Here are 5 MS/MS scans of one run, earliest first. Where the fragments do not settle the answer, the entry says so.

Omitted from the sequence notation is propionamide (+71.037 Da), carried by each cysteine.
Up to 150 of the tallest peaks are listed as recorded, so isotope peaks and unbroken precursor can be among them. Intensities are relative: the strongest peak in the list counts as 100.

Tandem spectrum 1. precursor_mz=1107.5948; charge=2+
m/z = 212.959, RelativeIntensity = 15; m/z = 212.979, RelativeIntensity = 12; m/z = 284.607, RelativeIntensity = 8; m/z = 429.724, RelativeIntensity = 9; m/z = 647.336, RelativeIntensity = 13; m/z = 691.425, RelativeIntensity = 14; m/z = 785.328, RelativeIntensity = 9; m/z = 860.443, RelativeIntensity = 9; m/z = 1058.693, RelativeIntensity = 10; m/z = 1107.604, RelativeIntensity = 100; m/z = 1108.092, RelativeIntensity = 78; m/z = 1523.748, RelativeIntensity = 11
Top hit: KAGIAHLYGIAGTTNVTGDQVK (prob. 60%)
Annotated peaks: 647.336 y(6), 691.425 b(7), 860.443 y(8), 1107.604 p^2+, 1523.748 y(15)

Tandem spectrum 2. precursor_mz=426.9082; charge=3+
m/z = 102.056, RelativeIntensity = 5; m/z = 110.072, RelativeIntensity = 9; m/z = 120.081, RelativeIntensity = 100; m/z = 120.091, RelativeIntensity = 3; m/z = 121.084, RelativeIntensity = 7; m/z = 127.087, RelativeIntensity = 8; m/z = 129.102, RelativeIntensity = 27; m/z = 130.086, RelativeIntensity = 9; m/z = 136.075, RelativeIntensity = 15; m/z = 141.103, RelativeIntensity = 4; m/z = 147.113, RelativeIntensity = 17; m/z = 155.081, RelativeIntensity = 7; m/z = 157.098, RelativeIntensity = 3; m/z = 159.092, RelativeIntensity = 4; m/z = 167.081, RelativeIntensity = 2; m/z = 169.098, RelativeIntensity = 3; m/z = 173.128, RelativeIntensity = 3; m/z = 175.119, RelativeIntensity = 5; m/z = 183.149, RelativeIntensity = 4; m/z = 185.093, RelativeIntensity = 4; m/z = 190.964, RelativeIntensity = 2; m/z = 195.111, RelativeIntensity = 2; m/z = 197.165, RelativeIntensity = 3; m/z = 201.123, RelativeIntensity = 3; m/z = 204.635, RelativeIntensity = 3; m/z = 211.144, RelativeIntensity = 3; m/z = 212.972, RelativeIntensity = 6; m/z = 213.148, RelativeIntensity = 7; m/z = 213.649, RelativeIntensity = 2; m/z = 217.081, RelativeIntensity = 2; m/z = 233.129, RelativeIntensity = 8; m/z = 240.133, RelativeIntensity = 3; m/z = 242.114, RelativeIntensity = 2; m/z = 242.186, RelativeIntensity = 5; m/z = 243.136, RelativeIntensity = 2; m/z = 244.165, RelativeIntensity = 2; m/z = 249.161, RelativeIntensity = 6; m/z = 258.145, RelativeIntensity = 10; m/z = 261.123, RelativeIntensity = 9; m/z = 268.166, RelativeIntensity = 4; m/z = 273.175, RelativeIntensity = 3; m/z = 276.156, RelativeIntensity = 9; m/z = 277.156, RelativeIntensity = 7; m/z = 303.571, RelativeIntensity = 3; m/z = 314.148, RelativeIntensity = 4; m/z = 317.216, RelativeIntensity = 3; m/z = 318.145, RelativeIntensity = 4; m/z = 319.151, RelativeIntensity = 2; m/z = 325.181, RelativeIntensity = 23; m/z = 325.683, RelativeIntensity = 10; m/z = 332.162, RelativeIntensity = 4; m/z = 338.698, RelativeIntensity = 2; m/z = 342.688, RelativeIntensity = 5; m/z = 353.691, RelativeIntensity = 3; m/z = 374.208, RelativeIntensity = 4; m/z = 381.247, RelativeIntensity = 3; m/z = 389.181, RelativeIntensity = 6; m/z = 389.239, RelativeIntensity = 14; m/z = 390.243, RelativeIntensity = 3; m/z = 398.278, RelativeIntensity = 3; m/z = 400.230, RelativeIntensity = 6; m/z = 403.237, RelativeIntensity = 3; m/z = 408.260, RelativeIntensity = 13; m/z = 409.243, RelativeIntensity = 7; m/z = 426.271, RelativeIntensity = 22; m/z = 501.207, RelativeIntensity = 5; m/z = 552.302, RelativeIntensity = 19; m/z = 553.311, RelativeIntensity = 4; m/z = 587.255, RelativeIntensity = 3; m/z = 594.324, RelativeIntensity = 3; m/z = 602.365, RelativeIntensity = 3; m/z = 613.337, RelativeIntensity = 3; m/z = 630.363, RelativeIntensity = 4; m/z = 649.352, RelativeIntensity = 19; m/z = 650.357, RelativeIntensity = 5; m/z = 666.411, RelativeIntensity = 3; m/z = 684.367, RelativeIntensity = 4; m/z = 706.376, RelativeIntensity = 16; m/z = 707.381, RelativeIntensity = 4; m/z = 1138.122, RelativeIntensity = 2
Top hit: KLPSFGPYLEK (prob. 99%)
Taxon: Bos taurus
Annotated peaks: 102.056 Imm-E, 120.081 Imm-F, 121.084 Imm-F M+1, 127.087 GP-28 internal, 129.102 y(1)-18, 130.086 y(1)-17, 136.075 Imm-Y, 147.113 y(1), 155.081 GP internal, 157.098 PS-28 internal, 167.081 PS-18 internal, 183.149 LP-28 internal, 185.093 PS internal, 204.635 b(4)-18^2+, 211.144 LP internal, 233.129 PY-28 internal, 242.186 b(2), 243.136 LE internal, 249.161 YL-28 internal, 258.145 y(2)-18, 261.123 PY internal, 276.156 y(2), 277.156 YL internal, 314.148 PSF-18 internal, 318.145 GPY internal, 325.181 y(5)^2+, 325.683 y(5)^2+ M+1, 332.162 PSF internal, 353.691 y(6)^2+, 374.208 PYL internal, 389.181 PSFG internal, 389.239 y(3), 390.243 y(3) M+1, 408.260 b(4)-18, 409.243 b(4)-17, 552.302 y(4), 602.365 a(6), 613.337 b(6)-17, 630.363 b(6), 649.352 y(5), 650.357 y(5) M+1, 706.376 y(6), 707.381 y(6) M+1

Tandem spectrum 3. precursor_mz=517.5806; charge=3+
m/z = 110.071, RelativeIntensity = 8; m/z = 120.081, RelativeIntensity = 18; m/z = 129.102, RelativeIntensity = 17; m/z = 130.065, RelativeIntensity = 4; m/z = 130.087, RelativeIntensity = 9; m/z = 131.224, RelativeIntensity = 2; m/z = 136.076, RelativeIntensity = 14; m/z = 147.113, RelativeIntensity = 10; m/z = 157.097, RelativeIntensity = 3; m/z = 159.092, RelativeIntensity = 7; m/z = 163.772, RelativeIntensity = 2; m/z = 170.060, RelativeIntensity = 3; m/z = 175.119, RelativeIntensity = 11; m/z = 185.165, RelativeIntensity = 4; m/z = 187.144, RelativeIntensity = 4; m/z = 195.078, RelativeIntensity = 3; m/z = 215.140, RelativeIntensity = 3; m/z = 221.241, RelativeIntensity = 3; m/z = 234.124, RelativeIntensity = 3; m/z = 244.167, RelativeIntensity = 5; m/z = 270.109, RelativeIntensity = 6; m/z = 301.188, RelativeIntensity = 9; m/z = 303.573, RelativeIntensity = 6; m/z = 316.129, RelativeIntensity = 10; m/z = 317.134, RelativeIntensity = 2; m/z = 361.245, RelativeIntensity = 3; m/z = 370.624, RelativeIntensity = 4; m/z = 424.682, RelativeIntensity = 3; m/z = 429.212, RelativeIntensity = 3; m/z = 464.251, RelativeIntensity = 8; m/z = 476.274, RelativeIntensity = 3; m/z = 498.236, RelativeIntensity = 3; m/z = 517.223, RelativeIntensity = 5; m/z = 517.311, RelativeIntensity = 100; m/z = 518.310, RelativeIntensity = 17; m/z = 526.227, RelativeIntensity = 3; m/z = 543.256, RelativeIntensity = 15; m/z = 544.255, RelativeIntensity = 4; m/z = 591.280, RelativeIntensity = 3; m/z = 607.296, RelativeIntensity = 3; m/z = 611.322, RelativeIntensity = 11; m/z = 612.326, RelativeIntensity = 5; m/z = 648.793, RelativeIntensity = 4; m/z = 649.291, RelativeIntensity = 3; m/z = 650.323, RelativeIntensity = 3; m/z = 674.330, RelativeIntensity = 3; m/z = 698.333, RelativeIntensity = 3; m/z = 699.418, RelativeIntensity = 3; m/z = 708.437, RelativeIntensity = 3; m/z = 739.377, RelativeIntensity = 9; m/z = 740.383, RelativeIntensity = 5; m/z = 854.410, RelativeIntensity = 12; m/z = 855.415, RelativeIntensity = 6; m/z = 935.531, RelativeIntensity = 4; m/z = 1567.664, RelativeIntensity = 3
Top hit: WELNPGDGAFYGPK (prob. 99%)
Taxon: Bos taurus
Annotated peaks: 120.081 Imm-F, 129.102 y(1)-18, 130.087 y(1)-17, 136.076 Imm-Y, 147.113 y(1), 159.092 Imm-W, 244.167 y(2), 270.109 PGD internal, 301.188 y(3), 316.129 b(2), 317.134 b(2) M+1, 429.212 b(3), 464.251 y(4), 526.227 b(4)-17, 543.256 b(4), 544.255 b(4) M+1, 611.322 y(5), 612.326 y(5) M+1, 739.377 y(7), 740.383 y(7) M+1, 854.410 y(8), 855.415 y(8) M+1

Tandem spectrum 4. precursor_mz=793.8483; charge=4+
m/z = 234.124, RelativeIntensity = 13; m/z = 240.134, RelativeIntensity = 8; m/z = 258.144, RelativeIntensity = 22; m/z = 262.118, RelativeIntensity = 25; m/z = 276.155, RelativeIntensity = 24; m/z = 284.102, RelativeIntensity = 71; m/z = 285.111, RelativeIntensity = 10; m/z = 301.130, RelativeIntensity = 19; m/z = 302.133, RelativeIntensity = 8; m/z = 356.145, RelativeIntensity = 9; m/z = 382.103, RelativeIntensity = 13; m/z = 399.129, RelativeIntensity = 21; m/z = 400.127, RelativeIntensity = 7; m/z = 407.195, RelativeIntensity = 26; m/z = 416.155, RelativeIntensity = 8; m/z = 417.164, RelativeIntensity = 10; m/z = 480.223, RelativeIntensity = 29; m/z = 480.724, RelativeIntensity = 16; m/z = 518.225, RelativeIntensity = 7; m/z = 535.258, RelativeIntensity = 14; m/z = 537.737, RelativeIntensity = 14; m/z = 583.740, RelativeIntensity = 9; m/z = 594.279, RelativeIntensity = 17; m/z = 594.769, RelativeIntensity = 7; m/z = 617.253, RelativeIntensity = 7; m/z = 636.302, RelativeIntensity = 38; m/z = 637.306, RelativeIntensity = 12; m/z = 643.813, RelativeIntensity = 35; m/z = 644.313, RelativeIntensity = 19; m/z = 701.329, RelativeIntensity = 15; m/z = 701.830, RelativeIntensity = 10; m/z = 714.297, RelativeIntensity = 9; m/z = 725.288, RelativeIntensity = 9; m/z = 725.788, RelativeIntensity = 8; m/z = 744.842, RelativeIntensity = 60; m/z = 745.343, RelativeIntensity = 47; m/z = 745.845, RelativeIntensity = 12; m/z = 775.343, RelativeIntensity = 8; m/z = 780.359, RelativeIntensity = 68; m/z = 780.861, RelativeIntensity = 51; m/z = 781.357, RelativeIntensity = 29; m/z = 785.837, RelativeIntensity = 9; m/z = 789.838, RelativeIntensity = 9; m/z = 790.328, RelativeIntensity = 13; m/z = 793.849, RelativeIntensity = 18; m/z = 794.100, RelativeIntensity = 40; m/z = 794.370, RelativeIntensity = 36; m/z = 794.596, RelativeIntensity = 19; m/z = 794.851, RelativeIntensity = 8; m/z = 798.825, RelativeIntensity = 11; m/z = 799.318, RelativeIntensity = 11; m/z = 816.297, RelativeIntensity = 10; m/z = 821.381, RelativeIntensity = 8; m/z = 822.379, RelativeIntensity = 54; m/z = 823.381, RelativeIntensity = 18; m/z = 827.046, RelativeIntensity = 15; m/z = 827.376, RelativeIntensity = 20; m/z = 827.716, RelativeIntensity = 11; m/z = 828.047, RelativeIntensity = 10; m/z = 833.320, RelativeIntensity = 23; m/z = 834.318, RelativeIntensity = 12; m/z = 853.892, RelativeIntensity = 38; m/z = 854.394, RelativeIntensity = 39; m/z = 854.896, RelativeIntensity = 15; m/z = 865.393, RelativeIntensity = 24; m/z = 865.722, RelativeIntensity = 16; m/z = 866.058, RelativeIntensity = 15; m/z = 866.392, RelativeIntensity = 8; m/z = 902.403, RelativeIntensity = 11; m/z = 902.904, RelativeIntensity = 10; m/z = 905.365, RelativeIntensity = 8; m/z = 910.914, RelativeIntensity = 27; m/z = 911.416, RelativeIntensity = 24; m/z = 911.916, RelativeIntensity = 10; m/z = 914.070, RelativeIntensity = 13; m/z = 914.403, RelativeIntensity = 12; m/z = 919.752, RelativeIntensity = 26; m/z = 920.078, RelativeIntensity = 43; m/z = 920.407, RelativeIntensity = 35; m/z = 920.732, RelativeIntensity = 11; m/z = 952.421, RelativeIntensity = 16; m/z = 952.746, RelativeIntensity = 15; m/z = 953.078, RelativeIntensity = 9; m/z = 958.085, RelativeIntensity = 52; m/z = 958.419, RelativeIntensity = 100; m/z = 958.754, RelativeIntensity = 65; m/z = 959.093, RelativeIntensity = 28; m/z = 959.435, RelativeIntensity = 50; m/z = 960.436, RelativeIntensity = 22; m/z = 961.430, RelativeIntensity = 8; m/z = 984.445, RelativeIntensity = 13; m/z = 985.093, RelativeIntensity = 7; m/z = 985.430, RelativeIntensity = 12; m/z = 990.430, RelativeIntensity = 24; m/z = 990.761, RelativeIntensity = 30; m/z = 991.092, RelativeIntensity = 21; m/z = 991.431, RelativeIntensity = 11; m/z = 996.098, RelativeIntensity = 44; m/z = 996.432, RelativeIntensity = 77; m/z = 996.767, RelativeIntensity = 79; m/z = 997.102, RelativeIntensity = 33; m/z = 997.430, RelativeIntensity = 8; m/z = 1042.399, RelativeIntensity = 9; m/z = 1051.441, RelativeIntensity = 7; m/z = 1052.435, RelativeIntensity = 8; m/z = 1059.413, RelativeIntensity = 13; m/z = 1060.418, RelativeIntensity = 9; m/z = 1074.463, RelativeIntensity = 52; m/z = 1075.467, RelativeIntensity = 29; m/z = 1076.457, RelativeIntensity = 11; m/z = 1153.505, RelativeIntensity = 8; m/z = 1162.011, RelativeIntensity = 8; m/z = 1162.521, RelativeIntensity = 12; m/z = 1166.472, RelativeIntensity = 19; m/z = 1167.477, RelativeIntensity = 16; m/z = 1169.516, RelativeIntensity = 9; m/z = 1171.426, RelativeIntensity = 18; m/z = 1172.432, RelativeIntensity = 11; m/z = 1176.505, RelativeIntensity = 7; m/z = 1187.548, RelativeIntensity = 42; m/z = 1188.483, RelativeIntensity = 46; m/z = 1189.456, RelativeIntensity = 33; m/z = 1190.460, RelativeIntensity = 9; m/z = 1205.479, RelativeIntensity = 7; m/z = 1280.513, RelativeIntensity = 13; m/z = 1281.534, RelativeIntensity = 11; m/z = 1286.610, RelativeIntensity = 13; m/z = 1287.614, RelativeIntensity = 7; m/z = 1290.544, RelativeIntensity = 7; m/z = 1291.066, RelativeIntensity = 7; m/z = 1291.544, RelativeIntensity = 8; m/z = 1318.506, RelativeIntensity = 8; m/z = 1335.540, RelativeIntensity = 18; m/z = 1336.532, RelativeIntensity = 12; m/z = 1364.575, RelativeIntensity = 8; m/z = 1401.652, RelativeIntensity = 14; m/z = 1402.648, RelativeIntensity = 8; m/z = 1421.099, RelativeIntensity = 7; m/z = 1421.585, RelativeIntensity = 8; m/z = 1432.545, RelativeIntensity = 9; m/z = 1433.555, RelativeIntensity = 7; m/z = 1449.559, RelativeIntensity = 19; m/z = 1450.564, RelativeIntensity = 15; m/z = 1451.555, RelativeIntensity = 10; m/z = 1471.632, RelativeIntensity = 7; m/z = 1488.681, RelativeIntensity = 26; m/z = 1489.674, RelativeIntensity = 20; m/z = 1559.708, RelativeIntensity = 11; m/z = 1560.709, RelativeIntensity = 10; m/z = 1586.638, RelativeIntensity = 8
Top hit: WNDYDRPEEFNFASDVLDHWTQMEK (prob. 99%)
Taxon: Bos taurus
Annotated peaks: 234.124 FN-28 internal, 258.144 y(2)-18, 262.118 FN internal, 276.155 y(2), 284.102 b(2)-17, 301.130 b(2), 302.133 SDV internal, 356.145 PEE internal, 399.129 b(3)-17, 407.195 y(3), 416.155 b(3), 417.164 b(6)-17^2+, 480.223 y(7)^2+, 480.724 y(7)^2+ M+1, 518.225 y(4)-17, 535.258 y(4), 537.737 y(8)^2+, 594.279 y(9)^2+, 617.253 PEEFN internal, 636.302 y(5), 637.306 y(5) M+1, 643.813 y(10)^2+, 644.313 y(10)^2+ M+1, 701.329 y(11)^2+, 701.830 y(11)^2+ M+1, 725.288 b(11)-17^2+, 725.788 b(11)-17^2+ M+1, 744.842 y(12)^2+, 745.343 y(12)^2+ M+1, 745.845 y(12)^2+ M+2, 780.359 y(13)^2+, 780.861 y(13)^2+ M+1, 781.357 y(13)^2+ M+2, 793.849 p^4+, 794.100 p^4+ M+1, 798.825 b(12)-17^2+, 822.379 y(6), 823.381 y(6) M+1, 827.046 y(20)^3+, 827.376 y(20)^3+ M+1, 827.716 y(20)^3+ M+2, 828.047 y(20)^3+ M+3, 833.320 b(6)-17, 834.318 b(6)-17 M+1, 853.892 y(14)^2+, 854.394 y(14)^2+ M+1, 854.896 y(14)^2+ M+2, 865.393 y(21)^3+, 865.722 y(21)^3+ M+1, 866.058 y(21)^3+ M+2, 866.392 y(21)^3+ M+3, 902.403 y(15)-17^2+, 902.904 y(15)-17^2+ M+1, 910.914 y(15)^2+, 911.416 y(15)^2+ M+1, 911.916 y(15)^2+ M+2, 919.752 y(22)^3+, 958.085 y(23)^3+, 958.419 y(23)^3+ M+1, 958.754 y(23)^3+ M+2, 959.093 y(23)^3+ M+3, 984.445 y(16)^2+, 996.098 y(24)^3+, 996.432 y(24)^3+ M+1, 996.767 y(24)^3+ M+2, 997.102 y(24)^3+ M+3, 1059.413 b(8)-17, 1060.418 b(8)-17 M+1, 1074.463 y(8), 1075.467 y(8) M+1, 1076.457 b(8), 1153.505 y(19)-17^2+, 1162.011 y(19)^2+, 1162.521 y(19)^2+ M+1, 1187.548 y(9), 1205.479 b(9), 1286.610 y(10), 1287.614 y(10) M+1, 1335.540 b(10)-17, 1336.532 b(10)-17 M+1, 1401.652 y(11), 1402.648 y(11) M+1, 1449.559 b(11)-17, 1450.564 b(11)-17 M+1, 1451.555 b(11)-17 M+2, 1471.632 y(12)-17, 1488.681 y(12), 1489.674 y(12) M+1, 1559.708 y(13), 1560.709 y(13) M+1

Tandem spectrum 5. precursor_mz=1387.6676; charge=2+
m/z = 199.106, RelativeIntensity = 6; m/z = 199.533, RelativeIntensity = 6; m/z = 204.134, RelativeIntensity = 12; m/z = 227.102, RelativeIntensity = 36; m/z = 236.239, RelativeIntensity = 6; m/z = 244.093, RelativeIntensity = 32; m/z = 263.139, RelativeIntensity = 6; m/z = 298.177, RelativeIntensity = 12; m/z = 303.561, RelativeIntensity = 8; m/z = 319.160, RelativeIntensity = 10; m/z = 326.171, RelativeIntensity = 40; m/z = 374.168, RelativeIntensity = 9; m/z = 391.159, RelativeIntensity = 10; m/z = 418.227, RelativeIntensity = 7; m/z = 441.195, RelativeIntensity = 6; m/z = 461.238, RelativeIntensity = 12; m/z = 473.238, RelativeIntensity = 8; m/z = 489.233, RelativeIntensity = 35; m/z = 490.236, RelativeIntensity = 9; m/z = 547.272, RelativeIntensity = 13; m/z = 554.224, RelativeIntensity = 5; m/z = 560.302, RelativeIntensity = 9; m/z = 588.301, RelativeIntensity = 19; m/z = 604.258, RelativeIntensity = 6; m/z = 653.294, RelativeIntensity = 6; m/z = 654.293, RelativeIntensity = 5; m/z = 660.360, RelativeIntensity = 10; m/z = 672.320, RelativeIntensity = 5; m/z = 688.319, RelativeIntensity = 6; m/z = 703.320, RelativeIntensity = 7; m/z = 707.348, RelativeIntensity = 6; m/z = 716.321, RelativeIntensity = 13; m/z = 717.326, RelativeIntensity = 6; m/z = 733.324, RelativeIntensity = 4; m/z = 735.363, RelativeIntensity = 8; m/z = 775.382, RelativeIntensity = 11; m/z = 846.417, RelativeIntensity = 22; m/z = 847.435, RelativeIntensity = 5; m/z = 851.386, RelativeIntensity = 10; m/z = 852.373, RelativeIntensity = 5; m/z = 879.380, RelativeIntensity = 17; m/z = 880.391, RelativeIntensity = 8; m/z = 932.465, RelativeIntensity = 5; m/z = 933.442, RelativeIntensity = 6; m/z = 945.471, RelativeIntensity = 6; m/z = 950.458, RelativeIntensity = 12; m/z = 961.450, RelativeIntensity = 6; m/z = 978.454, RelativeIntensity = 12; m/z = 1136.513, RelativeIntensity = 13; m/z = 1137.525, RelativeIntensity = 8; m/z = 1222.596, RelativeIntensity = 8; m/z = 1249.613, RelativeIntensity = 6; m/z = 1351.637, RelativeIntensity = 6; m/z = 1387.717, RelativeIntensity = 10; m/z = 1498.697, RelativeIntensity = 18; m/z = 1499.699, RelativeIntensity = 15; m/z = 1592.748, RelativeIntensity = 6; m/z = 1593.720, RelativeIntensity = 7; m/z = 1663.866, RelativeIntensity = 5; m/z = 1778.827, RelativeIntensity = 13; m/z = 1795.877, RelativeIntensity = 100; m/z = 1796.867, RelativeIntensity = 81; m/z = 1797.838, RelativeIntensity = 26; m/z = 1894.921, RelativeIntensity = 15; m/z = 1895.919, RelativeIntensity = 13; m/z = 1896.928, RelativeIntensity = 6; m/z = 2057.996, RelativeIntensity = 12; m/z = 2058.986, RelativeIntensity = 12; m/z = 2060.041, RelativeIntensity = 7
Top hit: DQFPEVYVPTVFENYVADIEVDGK with an M+1 precursor (prob. 90%)
Annotated peaks: 199.106 PT internal, 204.134 y(2), 227.102 PE internal, 244.093 b(2), 263.139 VY internal, 298.177 VPT internal, 319.160 y(3), 326.171 PEV internal, 374.168 FPE internal, 391.159 b(3), 418.227 y(4), 461.238 YVPT internal, 473.238 FPEV internal, 489.233 PEVY internal, 490.236 PEVY internal M+1, 547.272 y(5), 554.224 FENY internal, 588.301 PEVYV internal, 660.360 y(6), 716.321 b(6), 717.326 b(6) M+1, 775.382 y(7), 846.417 y(8), 851.386 a(7), 879.380 b(7), 880.391 b(7) M+1, 945.471 y(9), 950.458 a(8), 978.454 b(8), 1222.596 y(11), 1351.637 y(12), 1498.697 y(13), 1499.699 y(13) M+1, 1778.827 y(16)-17, 1795.877 y(16), 1796.867 y(16) M+1, 1894.921 y(17), 1895.919 y(17) M+1, 1896.928 y(17) M+2, 2057.996 y(18), 2058.986 y(18) M+1

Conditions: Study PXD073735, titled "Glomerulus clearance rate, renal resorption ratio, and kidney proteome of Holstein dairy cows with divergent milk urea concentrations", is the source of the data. The biological source of the sample is Bos taurus. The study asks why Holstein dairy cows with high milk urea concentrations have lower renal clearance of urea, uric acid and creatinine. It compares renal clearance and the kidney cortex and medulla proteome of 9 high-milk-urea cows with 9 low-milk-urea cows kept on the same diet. The digestion used trypsin. Acquired on Q Exactive HF.